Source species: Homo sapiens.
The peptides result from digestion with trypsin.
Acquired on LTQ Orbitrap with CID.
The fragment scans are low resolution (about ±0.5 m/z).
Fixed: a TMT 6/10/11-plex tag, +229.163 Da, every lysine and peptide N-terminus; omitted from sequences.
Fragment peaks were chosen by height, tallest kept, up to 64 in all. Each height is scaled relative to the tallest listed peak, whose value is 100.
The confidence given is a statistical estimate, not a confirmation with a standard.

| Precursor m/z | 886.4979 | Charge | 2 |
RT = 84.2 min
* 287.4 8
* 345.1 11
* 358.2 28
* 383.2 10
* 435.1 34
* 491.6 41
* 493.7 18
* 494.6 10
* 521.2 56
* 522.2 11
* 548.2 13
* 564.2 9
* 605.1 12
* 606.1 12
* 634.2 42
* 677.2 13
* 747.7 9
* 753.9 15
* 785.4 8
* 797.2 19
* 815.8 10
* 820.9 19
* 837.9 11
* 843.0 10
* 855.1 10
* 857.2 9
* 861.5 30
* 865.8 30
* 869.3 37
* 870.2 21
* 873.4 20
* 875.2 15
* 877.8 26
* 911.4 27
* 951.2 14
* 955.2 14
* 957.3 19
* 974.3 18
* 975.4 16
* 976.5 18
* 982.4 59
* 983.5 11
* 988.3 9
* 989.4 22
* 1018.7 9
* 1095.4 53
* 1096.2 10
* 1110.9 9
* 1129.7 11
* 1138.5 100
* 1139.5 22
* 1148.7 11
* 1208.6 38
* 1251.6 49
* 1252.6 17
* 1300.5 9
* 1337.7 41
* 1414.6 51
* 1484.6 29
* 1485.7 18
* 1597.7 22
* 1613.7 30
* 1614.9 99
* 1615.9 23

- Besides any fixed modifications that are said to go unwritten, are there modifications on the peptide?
  No, nothing to report.

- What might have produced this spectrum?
  GAYIYNALIEFIR - confident, 99%

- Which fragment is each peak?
  435.1 y3; 564.2 y4; 677.2 y5; 861.5 y7; 1138.5 y9; 1251.6 y10; 1414.6 y11; 1485.7 y12; 358.2 b2; 521.2 b3; 634.2 b4; 797.2 b5; 911.4 b6; 982.4 b7; 1095.4 b8; 1208.6 b9; 1337.7 b10; 1484.6 b11; 1597.7 b12; 522.2 b3 iso1; 983.5 b7 iso1; 1139.5 y9 iso1; 1252.6 y10 iso1

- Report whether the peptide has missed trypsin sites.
  No missed cleavages.